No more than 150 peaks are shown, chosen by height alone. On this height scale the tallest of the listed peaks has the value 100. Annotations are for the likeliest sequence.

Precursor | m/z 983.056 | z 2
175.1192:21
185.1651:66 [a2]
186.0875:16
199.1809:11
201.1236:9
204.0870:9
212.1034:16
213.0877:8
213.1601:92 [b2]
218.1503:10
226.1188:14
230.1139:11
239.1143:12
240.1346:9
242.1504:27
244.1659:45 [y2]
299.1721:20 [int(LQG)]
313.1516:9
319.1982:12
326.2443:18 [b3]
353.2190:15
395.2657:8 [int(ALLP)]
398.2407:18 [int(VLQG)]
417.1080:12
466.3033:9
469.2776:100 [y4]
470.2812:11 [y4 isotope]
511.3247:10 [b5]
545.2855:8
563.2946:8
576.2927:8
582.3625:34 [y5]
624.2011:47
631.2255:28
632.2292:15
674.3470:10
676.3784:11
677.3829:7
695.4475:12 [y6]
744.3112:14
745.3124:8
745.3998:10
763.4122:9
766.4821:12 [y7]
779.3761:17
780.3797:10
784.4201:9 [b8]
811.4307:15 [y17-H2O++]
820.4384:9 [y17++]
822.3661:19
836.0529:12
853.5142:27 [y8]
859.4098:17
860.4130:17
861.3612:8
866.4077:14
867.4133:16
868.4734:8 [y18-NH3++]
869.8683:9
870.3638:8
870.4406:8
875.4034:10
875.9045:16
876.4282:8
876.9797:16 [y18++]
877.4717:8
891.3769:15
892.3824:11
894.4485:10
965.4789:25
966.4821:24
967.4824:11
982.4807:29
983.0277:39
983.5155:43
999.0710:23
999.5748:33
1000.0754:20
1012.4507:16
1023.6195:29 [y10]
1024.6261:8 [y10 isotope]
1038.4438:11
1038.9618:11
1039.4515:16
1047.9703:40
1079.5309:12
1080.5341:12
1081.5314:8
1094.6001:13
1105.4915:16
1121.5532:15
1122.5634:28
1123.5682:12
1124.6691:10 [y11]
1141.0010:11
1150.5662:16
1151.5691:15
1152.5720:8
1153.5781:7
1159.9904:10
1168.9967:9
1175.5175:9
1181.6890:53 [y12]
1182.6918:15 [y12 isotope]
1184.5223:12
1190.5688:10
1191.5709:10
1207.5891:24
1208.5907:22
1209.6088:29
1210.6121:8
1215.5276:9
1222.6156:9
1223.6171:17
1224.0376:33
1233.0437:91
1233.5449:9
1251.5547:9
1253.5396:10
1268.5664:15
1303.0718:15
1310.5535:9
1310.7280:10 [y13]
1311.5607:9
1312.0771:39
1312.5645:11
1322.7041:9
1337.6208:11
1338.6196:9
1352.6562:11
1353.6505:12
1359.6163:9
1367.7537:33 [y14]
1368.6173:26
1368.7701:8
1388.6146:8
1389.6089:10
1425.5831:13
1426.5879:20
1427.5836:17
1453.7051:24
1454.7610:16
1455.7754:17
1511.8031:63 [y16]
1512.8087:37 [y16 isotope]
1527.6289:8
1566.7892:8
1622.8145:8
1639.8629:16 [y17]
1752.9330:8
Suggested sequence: IVLQGSGEGTGLSALLPQPK
Match probability: 99%
Other contenders: none found
PTMs: none
Formula: C87H149N23O28
Explained intensity: 30%
Backbone bonds with an ion: 15 of 19
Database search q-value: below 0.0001

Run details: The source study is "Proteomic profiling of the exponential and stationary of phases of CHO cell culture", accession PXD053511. The biological source of the sample is Cricetulus griseus. Recorded for this sample: strain: CHO-K1GS (non-antibody producing); material: cell pellet; medium: CD FortiCHO with 4 mM L-glutamine; treatment: cycloheximide before harvest; dose: 100 µg/ml for 5 min; time: 96 h (exponential phase). Enzyme used for proteolysis: trypsin. Tandem mass spectra were obtained on Orbitrap Eclipse by means of HCD fragmentation.